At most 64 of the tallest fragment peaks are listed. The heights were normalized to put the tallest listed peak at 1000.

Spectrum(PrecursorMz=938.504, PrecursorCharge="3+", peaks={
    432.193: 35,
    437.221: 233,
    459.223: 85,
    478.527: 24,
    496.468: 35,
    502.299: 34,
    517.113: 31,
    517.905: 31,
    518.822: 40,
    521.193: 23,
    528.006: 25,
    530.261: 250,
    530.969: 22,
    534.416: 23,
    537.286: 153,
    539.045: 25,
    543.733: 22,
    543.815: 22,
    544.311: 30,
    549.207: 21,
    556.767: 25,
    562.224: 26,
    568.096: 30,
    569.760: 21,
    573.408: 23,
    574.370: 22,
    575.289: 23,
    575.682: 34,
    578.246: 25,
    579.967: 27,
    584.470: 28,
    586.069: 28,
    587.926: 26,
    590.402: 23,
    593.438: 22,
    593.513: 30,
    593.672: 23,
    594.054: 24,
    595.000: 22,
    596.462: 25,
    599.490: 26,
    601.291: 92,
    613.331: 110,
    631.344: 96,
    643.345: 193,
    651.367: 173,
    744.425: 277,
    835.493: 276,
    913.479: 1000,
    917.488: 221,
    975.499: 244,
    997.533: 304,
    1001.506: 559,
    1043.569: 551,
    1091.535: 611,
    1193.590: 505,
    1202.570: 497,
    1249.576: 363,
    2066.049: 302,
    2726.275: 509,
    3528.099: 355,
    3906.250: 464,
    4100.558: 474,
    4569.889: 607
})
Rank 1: (-17.03)-QTVFAISQDQTKPVLMGELLEIVDR
How sure: 90%
Also possible: none
Calculated mass: 2812.4681 Da; Explained intensity: 20%; Bonds covered: 8 of 24; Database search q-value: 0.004; Species: Clostridioides difficile; Precursor neutral mass: 2812.490 Da; Order taken from the database: Q1-F4, S7-T11, K12-M16, G17-L19, I22-R25
What each peak is: y4 (502.299); y5 (631.344); y6 (744.425); y9 (1043.569); b4 (459.223); b5 (530.261); b6 (643.345); b11 (1202.570); y5-H2O (613.331)

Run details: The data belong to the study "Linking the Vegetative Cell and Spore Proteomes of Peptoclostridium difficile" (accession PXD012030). The material is from Clostridioides difficile 630. The sample: strain: 630; method: 15N metabolic labelling; ZIC-HILIC fractionation; nanoLC FT-ICR MS/MS. For digestion, trypsin was used.